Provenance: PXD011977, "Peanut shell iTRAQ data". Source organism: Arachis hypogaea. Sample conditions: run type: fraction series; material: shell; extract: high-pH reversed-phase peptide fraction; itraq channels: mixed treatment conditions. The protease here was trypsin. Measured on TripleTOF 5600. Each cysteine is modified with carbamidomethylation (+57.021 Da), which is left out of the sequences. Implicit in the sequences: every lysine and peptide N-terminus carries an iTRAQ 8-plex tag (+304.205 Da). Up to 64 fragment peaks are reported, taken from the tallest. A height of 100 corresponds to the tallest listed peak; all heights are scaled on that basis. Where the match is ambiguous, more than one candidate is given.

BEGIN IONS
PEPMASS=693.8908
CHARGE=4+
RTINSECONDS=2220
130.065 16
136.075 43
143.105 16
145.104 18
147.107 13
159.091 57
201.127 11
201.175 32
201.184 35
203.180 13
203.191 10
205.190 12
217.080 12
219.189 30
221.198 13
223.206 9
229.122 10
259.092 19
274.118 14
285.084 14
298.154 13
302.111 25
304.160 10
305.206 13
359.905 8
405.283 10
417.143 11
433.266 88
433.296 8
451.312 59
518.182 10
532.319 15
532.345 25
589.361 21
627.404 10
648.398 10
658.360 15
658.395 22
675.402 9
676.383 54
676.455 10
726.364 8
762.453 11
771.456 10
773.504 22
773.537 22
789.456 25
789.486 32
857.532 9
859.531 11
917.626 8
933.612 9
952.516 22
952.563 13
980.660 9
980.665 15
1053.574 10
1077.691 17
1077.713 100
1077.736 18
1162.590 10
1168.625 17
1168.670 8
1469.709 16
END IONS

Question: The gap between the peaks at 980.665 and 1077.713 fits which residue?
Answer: The distance between the peaks is 97.048, which fits the residue mass of proline (P), 97.053.

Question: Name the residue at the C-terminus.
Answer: Lysine [K].

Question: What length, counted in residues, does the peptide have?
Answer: 16 residues.

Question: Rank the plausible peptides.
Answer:
#1 QVGSLYTDWDLLPPKK | 0.99

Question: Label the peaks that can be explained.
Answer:
451.312,y1 +K
980.665,y3 +PK
1077.713,y4 +P
359.905,y4³⁺
433.266,b1 +Q
532.345,b2 +V
589.361,b3 +G
676.383,b4 +S
789.486,b5 +L
952.516,b6 +Y
1053.574,b7 +T
1168.625,b8 +D
1469.709,b10 +WD
658.395,b4-H2O
771.456,b5-H2O
405.283,a1
217.080,TD internal
274.118,DW-CO internal
302.111,DW internal
518.182,TDWD internal
627.404,PPK internal
136.075,imm(Y)
159.091,imm(W)

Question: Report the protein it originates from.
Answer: Calreticulin (Ahy_A09g044816, A0A445BKU9), residues 197 to 212 (not unique: other genes encoding it, 1).

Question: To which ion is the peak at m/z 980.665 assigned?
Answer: The ion at m/z 980.665 is y3, corresponding to the last 3 residues (PKK), charge 1+.